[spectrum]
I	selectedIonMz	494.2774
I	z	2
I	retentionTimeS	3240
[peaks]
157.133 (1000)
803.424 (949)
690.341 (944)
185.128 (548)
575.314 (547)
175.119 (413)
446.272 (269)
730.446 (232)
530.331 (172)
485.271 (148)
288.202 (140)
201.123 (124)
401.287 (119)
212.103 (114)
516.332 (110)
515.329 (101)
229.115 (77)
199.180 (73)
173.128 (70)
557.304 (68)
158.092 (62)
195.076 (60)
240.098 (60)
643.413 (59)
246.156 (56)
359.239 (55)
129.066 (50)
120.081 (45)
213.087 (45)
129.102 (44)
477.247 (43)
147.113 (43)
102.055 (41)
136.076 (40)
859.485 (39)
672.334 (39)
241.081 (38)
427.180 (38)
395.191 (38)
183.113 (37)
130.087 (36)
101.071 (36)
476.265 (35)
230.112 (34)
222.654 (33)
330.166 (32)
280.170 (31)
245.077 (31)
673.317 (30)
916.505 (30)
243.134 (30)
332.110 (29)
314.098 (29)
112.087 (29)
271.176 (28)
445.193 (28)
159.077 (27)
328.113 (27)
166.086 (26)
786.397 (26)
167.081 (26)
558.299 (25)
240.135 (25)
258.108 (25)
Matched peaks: 175.119 is y1; 246.156 is y2; 359.239 is y3; 446.272 is y4; 575.314 is y5; 690.341 is y6; 803.424 is y7; 916.505 is y8; 185.128 is b2; 158.092 is y1-NH3; 557.304 is y5-H2O; 672.334 is y6-H2O; 673.317 is y6-NH3; 786.397 is y7-NH3; 157.133 is a2; 485.271 is parent-H2O^2; 173.128 is int(SL-CO); 183.113 is int(SL-H2O); 201.123 is int(SL); 245.077 is int(DE); 314.098 is int(DES-H2O); 330.166 is int(ESL); 332.110 is int(DES); 445.193 is int(LDES); 102.055 is E immonium; 112.087 is R-NH3 immonium
Peptide matches:
1) ALLDESLAR | 99%
PTMs: none | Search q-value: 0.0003 | Protein: Integrator complex subunit 12 (INTS12, Q96CB8) | Protein's organism: Homo sapiens

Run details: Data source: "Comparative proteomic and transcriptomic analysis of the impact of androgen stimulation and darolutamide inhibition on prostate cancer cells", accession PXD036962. Sample origin: Homo sapiens. Recorded for this sample: strain: VCaP; material: prostate cancer cell line. The protease here was trypsin. The measurements used Q Exactive Plus as the mass spectrometer and HCD for fragmentation.